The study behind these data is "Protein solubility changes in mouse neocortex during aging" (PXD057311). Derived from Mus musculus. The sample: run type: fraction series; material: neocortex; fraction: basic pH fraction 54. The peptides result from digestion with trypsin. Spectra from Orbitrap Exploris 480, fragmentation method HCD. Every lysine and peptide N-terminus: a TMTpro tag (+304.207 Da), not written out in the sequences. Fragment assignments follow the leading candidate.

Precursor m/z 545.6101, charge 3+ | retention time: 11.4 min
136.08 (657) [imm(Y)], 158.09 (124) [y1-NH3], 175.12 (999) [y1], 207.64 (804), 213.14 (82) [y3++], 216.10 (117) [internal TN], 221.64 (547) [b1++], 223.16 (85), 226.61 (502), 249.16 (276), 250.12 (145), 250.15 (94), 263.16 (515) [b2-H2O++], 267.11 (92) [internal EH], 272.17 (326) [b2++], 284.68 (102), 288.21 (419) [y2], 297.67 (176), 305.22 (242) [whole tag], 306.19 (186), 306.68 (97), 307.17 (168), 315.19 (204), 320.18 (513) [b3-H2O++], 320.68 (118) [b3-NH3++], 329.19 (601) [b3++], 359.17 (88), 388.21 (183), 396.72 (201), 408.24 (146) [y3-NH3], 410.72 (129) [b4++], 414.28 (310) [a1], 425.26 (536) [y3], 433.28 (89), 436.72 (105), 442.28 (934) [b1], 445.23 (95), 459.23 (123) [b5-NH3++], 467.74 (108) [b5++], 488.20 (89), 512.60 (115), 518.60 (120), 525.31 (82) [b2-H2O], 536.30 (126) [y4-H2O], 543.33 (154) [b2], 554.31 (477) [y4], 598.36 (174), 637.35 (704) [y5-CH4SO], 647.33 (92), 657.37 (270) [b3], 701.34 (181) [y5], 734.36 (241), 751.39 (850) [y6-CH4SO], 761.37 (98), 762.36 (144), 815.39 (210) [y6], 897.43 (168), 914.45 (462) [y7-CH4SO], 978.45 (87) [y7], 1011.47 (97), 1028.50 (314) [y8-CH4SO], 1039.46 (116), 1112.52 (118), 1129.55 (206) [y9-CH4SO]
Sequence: HTNYNM[+15.9949]EHIR
Match confidence: 0.99
Precursor error: +7.9 ppm | Share of listed intensity explained: 69% | Cleavages seen: 9 of 9 | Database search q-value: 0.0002 | Taxon: Mus musculus | Neutral mass: 1633.808 Da